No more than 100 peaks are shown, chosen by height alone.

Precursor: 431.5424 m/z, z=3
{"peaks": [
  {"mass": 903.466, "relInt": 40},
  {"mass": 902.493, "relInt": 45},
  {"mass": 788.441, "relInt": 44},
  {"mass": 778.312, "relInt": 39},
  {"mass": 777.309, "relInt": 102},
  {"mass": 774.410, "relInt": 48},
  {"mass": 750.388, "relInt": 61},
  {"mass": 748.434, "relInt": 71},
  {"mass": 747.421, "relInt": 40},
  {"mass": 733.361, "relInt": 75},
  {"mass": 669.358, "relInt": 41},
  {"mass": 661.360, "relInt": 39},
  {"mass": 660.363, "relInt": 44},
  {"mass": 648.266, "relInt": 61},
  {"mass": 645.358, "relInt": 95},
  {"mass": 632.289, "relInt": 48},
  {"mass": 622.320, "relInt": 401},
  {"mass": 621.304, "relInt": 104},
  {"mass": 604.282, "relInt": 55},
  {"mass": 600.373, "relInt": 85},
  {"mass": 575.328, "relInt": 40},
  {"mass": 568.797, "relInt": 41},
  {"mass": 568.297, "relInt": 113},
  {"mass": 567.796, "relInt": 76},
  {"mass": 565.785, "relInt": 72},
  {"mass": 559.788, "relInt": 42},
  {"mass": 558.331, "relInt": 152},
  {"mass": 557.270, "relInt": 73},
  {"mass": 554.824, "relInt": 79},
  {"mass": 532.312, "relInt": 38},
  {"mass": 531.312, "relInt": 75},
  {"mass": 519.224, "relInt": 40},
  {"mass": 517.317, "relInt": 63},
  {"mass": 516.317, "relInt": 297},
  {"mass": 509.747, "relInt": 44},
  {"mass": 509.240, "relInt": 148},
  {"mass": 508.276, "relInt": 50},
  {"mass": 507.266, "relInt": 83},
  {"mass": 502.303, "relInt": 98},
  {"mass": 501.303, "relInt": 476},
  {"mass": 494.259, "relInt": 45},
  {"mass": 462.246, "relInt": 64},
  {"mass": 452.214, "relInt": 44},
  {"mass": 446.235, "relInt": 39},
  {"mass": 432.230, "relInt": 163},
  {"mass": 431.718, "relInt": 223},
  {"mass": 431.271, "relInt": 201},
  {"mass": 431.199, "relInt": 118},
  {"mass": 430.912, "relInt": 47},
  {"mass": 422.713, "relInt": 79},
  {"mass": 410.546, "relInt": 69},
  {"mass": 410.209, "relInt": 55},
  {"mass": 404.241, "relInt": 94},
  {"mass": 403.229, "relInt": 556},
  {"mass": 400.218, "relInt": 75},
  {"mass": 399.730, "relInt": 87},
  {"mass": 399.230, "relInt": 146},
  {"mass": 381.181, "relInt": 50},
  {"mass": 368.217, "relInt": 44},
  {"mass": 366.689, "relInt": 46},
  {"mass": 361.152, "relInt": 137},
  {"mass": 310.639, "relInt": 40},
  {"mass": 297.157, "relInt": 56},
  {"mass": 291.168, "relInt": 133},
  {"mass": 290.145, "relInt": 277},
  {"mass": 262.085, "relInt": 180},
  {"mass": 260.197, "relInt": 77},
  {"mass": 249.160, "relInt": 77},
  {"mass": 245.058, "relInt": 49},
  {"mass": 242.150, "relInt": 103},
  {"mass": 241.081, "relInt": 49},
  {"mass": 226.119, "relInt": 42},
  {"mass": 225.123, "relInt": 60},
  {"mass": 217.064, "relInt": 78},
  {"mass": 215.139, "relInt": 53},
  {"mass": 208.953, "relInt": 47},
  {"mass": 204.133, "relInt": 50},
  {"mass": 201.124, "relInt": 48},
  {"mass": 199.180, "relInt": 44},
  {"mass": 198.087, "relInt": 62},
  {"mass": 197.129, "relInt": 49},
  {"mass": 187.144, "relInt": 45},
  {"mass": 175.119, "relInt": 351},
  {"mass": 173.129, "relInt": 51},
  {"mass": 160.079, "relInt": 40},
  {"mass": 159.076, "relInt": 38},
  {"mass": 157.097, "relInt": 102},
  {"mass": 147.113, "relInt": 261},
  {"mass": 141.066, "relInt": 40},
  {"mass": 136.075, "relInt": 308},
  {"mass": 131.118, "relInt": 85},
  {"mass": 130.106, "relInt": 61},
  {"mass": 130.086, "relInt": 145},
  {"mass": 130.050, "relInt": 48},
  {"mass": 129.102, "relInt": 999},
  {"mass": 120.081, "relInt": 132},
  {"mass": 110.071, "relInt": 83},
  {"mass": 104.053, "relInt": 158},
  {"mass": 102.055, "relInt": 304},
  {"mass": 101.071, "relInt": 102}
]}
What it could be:
- M(ox)NKEEELIDR, 0.99
Modified residues: oxidation on M1; Monoisotopic mass: 1291.6078 Da; Mass error: -1.9 ppm; Cleavages seen: 7 of 9; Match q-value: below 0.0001; Observed mass: 1291.605 Da
Assignments: y3 = 403.23; y1 = 175.12; imm. E = 102.06; y4 = 516.32; y2 = 290.15; b2 = 262.09; imm. M = 104.05; b6 = 777.31; y5 = 645.36; y8-H2O^2 = 507.27; parent-CH4SO^3+i = 410.55; y4+i = 517.32; b2-CH4SO = 198.09; b5 = 648.27; parent-CH4SO^3 = 410.21; b2-NH3 = 245.06; b4 = 519.22; b6+i = 778.31

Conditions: Proteolysis was carried out with trypsin. Which instrument and fragmentation? Orbitrap Exploris 480 and HCD.